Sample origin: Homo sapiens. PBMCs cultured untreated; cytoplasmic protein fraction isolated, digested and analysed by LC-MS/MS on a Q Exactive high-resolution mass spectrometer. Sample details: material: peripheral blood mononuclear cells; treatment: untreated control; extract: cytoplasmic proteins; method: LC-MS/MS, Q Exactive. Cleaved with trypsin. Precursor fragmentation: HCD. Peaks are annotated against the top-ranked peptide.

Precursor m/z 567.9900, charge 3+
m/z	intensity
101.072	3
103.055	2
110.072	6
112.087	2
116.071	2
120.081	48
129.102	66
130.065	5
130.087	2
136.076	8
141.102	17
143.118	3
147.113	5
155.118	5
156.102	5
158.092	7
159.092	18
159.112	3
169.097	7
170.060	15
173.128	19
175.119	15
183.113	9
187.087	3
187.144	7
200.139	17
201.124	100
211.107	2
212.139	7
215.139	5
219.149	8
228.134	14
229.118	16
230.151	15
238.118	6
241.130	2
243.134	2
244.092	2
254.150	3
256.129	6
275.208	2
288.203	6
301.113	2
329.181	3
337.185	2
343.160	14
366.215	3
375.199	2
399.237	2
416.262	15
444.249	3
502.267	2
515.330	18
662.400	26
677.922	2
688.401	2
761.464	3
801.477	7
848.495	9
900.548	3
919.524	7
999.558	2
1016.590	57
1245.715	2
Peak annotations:
* 201.124 = a2
* 1016.590 = y9
* 120.081 = F immonium
* 662.400 = y5
* 515.330 = y4
* 200.139 = int. VQ-28
* 141.102 = int. PA-28
* 229.118 = b2
* 175.119 = y1
* 230.151 = int. TK
* 416.262 = y3
* 228.134 = int. VQ
* 848.495 = y7
* 919.524 = y8
* 212.139 = int. TK-18
* 187.144 = int. IT-28
* 158.092 = y1-17
* 169.097 = int. PA
* 256.129 = int. PAS
* 288.203 = y2
* 238.118 = int. PAS-18
* 215.139 = int. IT
* 101.072 = Q immonium
* 761.464 = y6
* 112.087 = R-17 immonium
* 999.558 = y9-17
* 1245.715 = y11
* 211.107 = b2-18
* 399.237 = y3-17
* 502.267 = int. PASVF
Best match: DIN(deam)ITKPASVFVQLR
Posterior probability: 60%
Also possible: DINITKPASVFVQLR selected as M+1 (40%)
Protein's organism: Homo sapiens
Precursor neutral mass: 1700.948 Da